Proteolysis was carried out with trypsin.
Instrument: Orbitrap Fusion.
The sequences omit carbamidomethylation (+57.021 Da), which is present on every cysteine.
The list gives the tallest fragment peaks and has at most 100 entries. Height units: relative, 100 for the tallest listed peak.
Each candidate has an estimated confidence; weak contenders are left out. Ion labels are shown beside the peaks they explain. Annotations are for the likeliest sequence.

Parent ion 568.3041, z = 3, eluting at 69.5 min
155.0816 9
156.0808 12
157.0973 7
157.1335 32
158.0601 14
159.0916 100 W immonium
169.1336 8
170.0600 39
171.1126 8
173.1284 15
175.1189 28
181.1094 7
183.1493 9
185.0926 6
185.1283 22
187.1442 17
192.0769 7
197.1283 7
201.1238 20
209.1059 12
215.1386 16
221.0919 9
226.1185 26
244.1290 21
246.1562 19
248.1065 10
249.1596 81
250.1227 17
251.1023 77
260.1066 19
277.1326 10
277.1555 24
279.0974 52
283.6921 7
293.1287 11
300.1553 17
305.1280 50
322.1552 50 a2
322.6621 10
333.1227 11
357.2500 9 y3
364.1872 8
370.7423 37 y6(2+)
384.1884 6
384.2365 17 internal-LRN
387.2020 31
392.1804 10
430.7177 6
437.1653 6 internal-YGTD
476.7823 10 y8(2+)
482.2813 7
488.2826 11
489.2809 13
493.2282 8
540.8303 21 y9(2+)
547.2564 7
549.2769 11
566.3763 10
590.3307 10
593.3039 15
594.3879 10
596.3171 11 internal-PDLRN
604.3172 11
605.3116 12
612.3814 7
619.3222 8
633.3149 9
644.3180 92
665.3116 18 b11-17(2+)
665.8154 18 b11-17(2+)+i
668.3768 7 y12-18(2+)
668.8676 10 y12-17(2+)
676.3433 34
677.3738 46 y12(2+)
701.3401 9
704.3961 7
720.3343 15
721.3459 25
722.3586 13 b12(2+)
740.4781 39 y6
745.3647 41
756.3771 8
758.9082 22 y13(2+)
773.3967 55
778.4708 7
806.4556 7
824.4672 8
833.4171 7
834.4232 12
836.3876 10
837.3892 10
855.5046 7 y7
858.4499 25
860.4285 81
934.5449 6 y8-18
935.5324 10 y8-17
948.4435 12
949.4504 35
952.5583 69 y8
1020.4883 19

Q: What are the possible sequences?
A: WYGTDKPDLRNPIK, probability 99%

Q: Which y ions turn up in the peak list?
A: y3, y6, y7, y8, y9, y12 and y13.

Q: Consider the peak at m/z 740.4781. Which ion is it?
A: The signal at m/z 740.4781 is annotated y6: the last 6 residues (LRNPIK), charge 1+.

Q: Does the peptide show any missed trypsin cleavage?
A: 1, namely after R10.